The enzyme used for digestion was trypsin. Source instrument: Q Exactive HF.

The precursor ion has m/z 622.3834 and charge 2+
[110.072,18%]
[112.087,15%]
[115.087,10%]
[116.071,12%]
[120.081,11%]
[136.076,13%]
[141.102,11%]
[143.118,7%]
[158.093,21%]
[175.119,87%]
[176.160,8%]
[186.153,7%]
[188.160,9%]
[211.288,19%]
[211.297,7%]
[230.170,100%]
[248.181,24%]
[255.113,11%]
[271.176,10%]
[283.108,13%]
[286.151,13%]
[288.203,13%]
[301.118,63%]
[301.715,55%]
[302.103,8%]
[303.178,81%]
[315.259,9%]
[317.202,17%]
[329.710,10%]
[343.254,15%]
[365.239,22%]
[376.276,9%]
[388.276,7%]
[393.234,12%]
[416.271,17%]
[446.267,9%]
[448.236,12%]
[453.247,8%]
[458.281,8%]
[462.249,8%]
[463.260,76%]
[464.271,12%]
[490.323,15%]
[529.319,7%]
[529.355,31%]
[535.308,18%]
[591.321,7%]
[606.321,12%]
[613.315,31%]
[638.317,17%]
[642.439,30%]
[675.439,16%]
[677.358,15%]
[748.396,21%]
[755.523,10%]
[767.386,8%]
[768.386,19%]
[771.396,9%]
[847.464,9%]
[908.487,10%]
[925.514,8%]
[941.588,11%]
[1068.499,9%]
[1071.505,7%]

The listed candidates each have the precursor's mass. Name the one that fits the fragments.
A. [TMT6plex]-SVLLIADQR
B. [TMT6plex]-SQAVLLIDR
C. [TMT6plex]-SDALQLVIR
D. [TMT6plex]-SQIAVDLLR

A, namely [TMT6plex]-SVLLIADQR. Matched ions (b and y): 8 for A, 2 for B, 3 for C and 3 for D.

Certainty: 99%
Explained peaks: 230.17 is intact tag, 175.12 is y(1), 303.18 is y(2), 529.36 is b(3), 642.44 is b(4), 158.09 is y(1)-NH3, 317.20 is b(1), 416.27 is b(2), 112.09 is immonium R-NH3, 286.15 is y(2)-NH3, 941.59 is b(7), 755.52 is b(5), 388.28 is a(2)